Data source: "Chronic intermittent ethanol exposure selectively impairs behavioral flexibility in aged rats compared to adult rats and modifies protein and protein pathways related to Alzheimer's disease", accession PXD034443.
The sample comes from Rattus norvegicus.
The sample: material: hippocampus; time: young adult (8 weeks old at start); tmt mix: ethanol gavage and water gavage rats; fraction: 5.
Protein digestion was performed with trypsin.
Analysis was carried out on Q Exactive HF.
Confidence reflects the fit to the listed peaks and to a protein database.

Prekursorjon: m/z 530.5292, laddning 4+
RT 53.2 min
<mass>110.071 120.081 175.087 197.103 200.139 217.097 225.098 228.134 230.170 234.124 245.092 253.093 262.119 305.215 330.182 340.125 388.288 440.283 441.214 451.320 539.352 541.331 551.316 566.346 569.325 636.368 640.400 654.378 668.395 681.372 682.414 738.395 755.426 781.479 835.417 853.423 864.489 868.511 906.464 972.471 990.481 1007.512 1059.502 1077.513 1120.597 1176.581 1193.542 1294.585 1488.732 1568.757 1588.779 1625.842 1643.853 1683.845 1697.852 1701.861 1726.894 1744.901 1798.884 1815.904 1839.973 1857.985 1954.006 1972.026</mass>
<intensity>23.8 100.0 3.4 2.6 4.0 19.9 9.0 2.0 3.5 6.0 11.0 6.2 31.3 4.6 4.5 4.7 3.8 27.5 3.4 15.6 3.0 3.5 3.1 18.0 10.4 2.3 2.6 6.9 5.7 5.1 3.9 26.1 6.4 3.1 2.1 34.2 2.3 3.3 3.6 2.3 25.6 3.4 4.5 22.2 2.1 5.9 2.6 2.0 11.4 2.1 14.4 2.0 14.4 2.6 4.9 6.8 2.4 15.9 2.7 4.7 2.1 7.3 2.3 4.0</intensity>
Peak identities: y1 451.320; y2 566.346; y3 681.372; y4 738.395; y5 853.423; y6 990.481; y7 1077.513; y8 1176.581; y5-H2O 835.417; y6-H2O 972.471; y7-H2O 1059.502; SH-CO internal 197.103; NL-CO internal 200.139; SH internal 225.098; NL internal 228.134; HD internal 253.093; SHD internal 340.125; imm(H) 110.071; imm(F) 120.081; whole tag 305.215
Putative IDs:
1. (tmtpro)-FNLTYVSHDGDDK(tmtpro) (99%)
PTMs: a TMTpro tag on the N-terminus and a TMTpro tag on K13
Chemical formula: C82[13C]14H145N19[15N]4O30
Mass error: -0.1 ppm
Backbone bonds with an ion: 8 of 12
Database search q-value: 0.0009
Order not fixed by the main ion series: F1-Y5